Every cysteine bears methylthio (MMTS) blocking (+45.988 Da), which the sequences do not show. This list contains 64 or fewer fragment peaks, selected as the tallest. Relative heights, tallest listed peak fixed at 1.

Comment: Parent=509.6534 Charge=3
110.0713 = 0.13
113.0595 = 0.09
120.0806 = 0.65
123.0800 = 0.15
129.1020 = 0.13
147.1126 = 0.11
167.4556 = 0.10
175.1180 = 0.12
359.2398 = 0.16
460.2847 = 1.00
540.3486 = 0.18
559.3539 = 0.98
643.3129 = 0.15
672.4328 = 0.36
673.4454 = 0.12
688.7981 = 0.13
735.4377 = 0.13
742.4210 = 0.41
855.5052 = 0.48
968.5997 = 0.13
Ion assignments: y1 (175.1180) | y3 (359.2398) | y4 (460.2847) | b5 (540.3486) | y5 (559.3539) | y6 (672.4328) | b7 (742.4210) | b8 (855.5052) | b9 (968.5997)
Possible peptides:
1. KLANIMALIVTLAR - very high, 99%
Modified residues: none; Elemental formula: C69H127N19O17S; Theoretical neutral mass: 1525.9378 Da; Precursor error: +0.4 ppm; Explained intensity: 67%; Organism: Saccharomyces cerevisiae; Neutral mass: 1525.938 Da; Residues whose order the peaks leave open: K1-I5, M6-A7, L12-A13

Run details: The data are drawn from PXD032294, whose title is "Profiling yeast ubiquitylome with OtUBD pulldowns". Sample: Saccharomyces cerevisiae. The study tests an affinity resin built from a high-affinity ubiquitin-binding domain (OtUBD) for enriching ubiquitylated proteins from budding yeast lysates. One experiment compares OtUBD resin with a control resin under native and denaturing lysis. A second compares OtUBD-enriched ubiquitylomes of wild-type yeast with E3 ligase deletion strains (bre1Δ, pib1Δ) by label-free quantitation. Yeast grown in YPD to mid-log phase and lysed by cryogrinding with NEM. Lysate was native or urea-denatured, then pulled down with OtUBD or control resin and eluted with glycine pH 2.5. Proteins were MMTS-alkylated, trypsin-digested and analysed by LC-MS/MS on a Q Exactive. The peptides result from digestion with trypsin. The measurements were made on Q Exactive.